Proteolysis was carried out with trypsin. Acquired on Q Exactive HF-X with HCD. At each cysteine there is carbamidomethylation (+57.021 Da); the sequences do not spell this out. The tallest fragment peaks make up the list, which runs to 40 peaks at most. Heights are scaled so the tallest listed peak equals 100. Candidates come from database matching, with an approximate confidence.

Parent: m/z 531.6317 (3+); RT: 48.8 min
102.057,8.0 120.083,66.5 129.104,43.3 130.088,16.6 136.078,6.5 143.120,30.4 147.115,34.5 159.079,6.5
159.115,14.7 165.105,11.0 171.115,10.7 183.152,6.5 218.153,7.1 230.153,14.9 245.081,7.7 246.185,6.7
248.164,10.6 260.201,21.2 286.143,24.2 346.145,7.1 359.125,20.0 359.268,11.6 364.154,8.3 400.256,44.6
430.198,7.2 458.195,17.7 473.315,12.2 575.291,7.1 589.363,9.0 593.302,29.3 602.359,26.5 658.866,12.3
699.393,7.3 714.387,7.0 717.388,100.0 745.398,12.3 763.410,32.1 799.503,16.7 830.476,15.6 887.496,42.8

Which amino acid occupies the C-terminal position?
K = lysine.

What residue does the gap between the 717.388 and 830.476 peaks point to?
With a residue mass of 113.084, leucine or isoleucine (L/I) matches the gap of 113.088.

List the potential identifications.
{"TKFSELGLDENVLK": "secure, 99%"}

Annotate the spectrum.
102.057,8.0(immonium E) 120.083,66.5(immonium F) 129.104,43.3(y1-H2O) 130.088,16.6(y1-NH3) 136.078,6.5(unassigned) 143.120,30.4(internal LG-CO) 147.115,34.5(y1) 159.079,6.5(unassigned)
159.115,14.7(unassigned) 165.105,11.0(unassigned) 171.115,10.7(internal LG) 183.152,6.5(unassigned) 218.153,7.1(unassigned) 230.153,14.9(b2) 245.081,7.7(internal DE) 246.185,6.7(unassigned)
248.164,10.6(unassigned) 260.201,21.2(y2) 286.143,24.2(internal GLD) 346.145,7.1(internal FSE-H2O) 359.125,20.0(internal DEN) 359.268,11.6(y3) 364.154,8.3(internal FSE) 400.256,44.6(unassigned)
430.198,7.2(unassigned) 458.195,17.7(internal DENV) 473.315,12.2(y4) 575.291,7.1(b5-H2O) 589.363,9.0(unassigned) 593.302,29.3(b5) 602.359,26.5(y5) 658.866,12.3(unassigned)
699.393,7.3(unassigned) 714.387,7.0(unassigned) 717.388,100.0(y6) 745.398,12.3(b7-H2O) 763.410,32.1(b7) 799.503,16.7(unassigned) 830.476,15.6(y7) 887.496,42.8(y8)

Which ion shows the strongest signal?
m/z 717.388 represents y6, namely the last 6 residues (DENVLK), charge 1+.